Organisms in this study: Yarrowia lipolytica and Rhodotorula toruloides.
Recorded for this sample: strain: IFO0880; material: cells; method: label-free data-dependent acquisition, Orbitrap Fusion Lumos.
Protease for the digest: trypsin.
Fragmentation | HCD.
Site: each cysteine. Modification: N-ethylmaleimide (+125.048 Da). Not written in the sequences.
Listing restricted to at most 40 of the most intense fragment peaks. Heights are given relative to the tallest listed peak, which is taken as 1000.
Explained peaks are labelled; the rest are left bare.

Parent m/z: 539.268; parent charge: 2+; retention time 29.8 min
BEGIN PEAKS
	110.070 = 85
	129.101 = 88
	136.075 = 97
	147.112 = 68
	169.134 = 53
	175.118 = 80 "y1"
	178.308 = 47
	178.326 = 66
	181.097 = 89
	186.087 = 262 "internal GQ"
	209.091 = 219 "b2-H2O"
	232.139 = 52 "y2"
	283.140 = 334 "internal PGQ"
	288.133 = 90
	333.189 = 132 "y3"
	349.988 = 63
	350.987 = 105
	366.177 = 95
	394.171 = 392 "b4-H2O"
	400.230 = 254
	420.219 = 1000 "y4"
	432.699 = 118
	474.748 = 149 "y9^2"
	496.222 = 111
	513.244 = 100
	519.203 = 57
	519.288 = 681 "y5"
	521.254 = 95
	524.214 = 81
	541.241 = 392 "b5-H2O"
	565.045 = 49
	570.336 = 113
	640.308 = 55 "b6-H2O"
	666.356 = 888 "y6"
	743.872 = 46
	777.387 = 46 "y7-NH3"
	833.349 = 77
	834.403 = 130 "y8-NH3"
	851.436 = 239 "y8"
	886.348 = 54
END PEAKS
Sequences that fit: {"EPGQFVSTGR": "99%"}
Modifications: none
Chemical formula: C46H72N14O16
Calculated mass: 1076.5251 Da
Bonds covered: 8 of 9
Precursor neutral mass: 1076.521 Da
Residues whose order the peaks leave open: G3-Q4